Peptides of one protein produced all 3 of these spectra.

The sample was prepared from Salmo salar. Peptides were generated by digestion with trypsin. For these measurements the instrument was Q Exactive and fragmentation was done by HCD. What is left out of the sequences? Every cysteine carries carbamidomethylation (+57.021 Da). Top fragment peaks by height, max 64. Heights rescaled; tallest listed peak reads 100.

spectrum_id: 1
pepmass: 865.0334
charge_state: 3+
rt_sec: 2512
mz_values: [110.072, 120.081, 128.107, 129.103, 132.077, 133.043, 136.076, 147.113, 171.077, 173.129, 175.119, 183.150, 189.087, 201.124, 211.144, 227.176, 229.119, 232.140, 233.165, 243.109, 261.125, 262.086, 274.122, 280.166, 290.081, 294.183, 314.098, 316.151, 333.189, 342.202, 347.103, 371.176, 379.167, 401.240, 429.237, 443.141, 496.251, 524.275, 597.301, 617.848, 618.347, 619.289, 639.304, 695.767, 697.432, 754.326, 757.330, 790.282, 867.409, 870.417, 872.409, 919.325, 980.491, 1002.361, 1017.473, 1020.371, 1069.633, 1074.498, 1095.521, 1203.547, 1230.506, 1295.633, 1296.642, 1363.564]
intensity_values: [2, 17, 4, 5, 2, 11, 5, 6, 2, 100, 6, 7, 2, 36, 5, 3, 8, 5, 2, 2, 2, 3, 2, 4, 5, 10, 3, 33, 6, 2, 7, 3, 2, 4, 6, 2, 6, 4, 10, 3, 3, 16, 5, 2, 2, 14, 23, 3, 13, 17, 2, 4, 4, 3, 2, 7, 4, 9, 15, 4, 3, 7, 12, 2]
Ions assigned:
757.33: y6
120.08: Imm-F
870.42: y7
133.04: Imm-C(cam)
597.30: y5
1074.50: y9
347.10: internal-CEG
1020.37: b8
496.25: y4
333.19: y3
175.12: y1
232.14: y2
136.08: Imm-Y
1203.55: y10
919.33: b7
1230.51: b10
1002.36: b8-H2O
371.18: internal-PLC
790.28: b6
379.17: y6^2
1363.56: y11
110.07: Imm-H
695.77: b11^2
1017.47: y8
Putative IDs:
* FDCTHEETPLCEGFLCTYTGR [firm, 99%]

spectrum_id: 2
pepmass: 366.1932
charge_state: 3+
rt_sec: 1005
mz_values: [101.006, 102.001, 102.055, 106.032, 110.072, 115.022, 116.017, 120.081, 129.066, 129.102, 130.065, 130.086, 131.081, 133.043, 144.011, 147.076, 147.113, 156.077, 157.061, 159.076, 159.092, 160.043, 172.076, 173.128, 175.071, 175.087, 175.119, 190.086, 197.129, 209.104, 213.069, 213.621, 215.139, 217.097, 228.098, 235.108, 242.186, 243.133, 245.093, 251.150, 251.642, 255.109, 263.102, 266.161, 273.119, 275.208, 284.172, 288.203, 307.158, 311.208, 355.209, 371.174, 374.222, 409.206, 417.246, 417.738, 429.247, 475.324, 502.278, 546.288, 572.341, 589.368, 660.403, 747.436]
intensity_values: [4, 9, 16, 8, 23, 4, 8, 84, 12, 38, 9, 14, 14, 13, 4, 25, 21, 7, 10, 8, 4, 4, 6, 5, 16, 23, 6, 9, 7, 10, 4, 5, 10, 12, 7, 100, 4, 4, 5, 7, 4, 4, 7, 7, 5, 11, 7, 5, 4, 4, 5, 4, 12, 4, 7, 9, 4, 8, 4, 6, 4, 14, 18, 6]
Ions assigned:
235.11: a2
120.08: Imm-F
129.10: y1-H2O
147.08: internal-SS-CO
147.11: y1
660.40: y6
175.07: internal-SS
130.09: y1-NH3
131.08: internal-SA-CO
589.37: y5
374.22: y7^2
275.21: y2
157.06: internal-SS-H2O
417.74: y8^2
159.08: internal-SA
475.32: y4
263.10: b2
747.44: y7
245.09: b2-H2O
273.12: internal-SAN
255.11: internal-SAN-H2O
572.34: y5-NH3
242.19: internal-LK
Putative IDs:
* DFSSANSLKK [firm, 99%]

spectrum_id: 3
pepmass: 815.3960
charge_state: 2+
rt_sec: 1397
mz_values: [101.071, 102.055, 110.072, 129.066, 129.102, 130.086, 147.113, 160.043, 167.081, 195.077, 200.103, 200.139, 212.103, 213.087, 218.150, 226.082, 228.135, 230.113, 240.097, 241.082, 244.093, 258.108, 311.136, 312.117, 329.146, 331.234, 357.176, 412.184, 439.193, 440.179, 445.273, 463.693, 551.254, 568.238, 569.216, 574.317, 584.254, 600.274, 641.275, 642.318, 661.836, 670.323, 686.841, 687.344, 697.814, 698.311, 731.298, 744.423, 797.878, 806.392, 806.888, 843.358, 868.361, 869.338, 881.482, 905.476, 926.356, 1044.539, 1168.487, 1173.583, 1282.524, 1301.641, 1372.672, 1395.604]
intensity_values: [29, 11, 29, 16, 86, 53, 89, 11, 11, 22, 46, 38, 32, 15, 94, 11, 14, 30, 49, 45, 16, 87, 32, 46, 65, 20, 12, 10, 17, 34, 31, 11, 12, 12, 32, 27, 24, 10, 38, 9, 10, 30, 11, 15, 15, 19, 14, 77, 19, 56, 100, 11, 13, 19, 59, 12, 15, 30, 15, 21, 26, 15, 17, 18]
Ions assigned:
806.89: prec-NH3^2
218.15: y2
147.11: y1
258.11: b2
129.10: y1-H2O
744.42: y7
329.15: b3
881.48: y8
806.39: prec-H2O^2
130.09: y1-NH3
240.10: b2-H2O
200.10: internal-AQ
312.12: b3-NH3
241.08: b2-NH3
200.14: y2-H2O
641.28: b11-H2O^2
440.18: b4-NH3
311.14: b3-H2O
569.22: b5-NH3
445.27: y4
1044.54: y9
230.11: a2
110.07: Imm-H
101.07: a1
574.32: y5
1282.52: b11-NH3
584.25: b10-H2O^2
1173.58: y10
331.23: y3
869.34: b7-NH3
698.31: b12-NH3^2
1395.60: b12-NH3
439.19: b4-H2O
1372.67: y12
244.09: internal-EN
1168.49: b10-NH3
1301.64: y11
687.34: y12^2 13C
697.81: b12-H2O^2
926.36: b8-NH3
731.30: b6-H2O
228.14: internal-NL
868.36: b7-H2O
357.18: internal-IEN
568.24: b5-H2O
226.08: internal-EN-H2O
686.84: y12^2
102.06: Imm-E
642.32: y11-H2O^2
Putative IDs:
* QEAQEYHGIENLAK [firm, 99%]

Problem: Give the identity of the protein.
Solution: Complement component C8 beta chain (c8b, A0A1S3R506).

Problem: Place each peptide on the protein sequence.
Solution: FDCTHEETPLCEGFLCTYTGR (763-783), QEAQEYHGIENLAK (815-828), DFSSANSLKK (1129-1138).

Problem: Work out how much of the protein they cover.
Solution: Sequence coverage: 45/1242 residues, 4%.